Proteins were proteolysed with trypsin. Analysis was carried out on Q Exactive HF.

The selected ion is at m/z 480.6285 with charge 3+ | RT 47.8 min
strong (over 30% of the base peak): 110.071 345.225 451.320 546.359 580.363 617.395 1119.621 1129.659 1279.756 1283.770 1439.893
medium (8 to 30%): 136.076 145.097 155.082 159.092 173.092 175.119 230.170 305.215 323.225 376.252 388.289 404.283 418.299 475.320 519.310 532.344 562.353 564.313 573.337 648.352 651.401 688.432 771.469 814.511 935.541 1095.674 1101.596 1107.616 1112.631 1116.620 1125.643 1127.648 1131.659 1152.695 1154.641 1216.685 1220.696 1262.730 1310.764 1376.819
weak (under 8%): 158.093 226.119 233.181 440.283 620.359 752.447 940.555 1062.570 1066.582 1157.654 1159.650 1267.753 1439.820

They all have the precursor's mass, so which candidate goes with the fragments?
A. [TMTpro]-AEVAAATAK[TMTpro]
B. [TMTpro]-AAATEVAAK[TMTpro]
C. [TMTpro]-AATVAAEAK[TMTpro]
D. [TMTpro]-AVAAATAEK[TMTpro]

[TMTpro]-AVAAATAEK[TMTpro], candidate D. Matched b and y fragment ions: 2 for A, 2 for B, 3 for C and 9 for D.

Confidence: almost certain, 99%
Peak assignments:
ion	m/z
cleaved tag	305.215
b1	376.252
y1	451.320
b2	475.320
b3	546.359
y2-H2O	562.353
y2	580.363
b4	617.395
y3	651.401
b5	688.432
y4	752.447
b6-H2O	771.469